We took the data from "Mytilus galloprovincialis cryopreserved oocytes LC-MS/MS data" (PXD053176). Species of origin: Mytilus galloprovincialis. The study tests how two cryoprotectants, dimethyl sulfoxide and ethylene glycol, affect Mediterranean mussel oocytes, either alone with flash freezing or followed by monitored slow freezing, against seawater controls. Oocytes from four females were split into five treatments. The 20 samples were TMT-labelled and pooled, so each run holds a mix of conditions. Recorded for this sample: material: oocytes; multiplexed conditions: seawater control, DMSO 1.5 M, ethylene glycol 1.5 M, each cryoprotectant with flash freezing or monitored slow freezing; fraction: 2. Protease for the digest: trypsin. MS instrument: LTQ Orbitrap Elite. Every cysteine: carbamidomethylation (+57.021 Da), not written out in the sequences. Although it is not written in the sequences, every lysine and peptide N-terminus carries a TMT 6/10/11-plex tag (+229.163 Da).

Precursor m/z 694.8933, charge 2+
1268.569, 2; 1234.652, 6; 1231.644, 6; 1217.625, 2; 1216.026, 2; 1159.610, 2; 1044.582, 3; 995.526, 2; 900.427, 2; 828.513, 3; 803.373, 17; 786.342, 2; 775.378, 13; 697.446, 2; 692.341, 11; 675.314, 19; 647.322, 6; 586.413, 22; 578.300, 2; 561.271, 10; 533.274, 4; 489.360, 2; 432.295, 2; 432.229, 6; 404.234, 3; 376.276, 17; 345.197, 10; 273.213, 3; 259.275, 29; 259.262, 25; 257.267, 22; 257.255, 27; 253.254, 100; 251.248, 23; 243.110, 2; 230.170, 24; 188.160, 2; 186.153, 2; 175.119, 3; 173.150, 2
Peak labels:
- 376.276: y1
- 489.360: y2
- 586.413: y3
- 828.513: y5
- 1044.582: y7
- 345.197: b1
- 432.229: b2
- 561.271: b3
- 675.314: b4
- 803.373: b5
- 900.427: b6
- 697.446: y4-NH3
- 786.342: b5-NH3
- 404.234: a2
- 533.274: a3
- 647.322: a4
- 775.378: a5
- 230.170: whole tag
Top hit: DSENQPIK
Probability correct: 0.99
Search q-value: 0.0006; Observed mass: 1387.772 Da